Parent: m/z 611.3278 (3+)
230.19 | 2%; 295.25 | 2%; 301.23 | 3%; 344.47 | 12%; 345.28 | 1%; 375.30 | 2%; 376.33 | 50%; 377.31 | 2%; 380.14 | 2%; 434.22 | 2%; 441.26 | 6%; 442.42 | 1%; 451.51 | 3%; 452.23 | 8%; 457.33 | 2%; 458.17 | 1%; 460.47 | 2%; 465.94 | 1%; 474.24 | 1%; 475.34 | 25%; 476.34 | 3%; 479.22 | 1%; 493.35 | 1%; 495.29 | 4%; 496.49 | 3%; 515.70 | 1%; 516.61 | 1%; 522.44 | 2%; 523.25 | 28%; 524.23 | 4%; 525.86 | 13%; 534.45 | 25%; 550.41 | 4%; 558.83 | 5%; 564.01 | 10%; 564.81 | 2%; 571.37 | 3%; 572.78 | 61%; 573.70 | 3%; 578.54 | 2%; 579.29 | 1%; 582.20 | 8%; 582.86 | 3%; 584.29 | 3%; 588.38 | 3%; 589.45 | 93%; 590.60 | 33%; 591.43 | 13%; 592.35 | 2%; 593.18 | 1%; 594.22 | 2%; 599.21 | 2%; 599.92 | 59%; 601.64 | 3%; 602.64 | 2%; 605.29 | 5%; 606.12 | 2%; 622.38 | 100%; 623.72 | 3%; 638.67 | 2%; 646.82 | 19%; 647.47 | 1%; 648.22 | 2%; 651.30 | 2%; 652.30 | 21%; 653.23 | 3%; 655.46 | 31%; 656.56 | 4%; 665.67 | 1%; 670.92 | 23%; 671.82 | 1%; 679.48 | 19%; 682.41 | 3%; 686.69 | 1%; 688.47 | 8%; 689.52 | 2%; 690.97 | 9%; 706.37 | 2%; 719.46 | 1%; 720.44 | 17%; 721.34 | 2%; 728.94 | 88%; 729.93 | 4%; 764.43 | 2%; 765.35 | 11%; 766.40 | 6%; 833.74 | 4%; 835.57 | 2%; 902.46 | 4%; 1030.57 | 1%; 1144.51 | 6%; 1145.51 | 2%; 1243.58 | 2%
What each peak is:
376.33 → y1
475.34 → y2
589.45 → y3
688.47 → y4
534.45 → y7²⁺
655.46 → y9²⁺
690.97 → y10²⁺
301.23 → b1
452.23 → b2
523.25 → b3
652.30 → b4
765.35 → b5
902.46 → b6
1144.51 → b8
572.78 → b8²⁺
1243.58 → b9
622.38 → b9²⁺
679.48 → b10²⁺
728.94 → b11²⁺
571.37 → y3-H2O
564.01 → b8-H2O²⁺
495.29 → a3
646.82 → y9-NH3²⁺ or y9-H2O²⁺
377.31 → y1 13C
476.34 → y2 13C
524.23 → b3 13C
590.60 → y3 13C
653.23 → b4 13C
689.52 → y4 13C
1145.51 → b8 13C
Rank 1: (+229.16)-AC(+47.98)AELHQNVNVK(+229.16) - 90%
Molecular formula: C71[13C]8H132N20[15N]2O25S
Calculated monoisotopic mass: 1830.9664 Da
Error: -2.6 ppm
Explained intensity: 71%
Bonds covered: 10 of 11
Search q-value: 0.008
Taxon: Homo sapiens
Residues whose order the peaks leave open: Q7-N8

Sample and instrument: Sampled organism(s): Homo sapiens. Experimental condition: fraction: 17. Proteolysis was carried out with trypsin. The instrument was Orbitrap Fusion Lumos, and the fragmentation method was CID. Fragment tolerance: 0.5 m/z.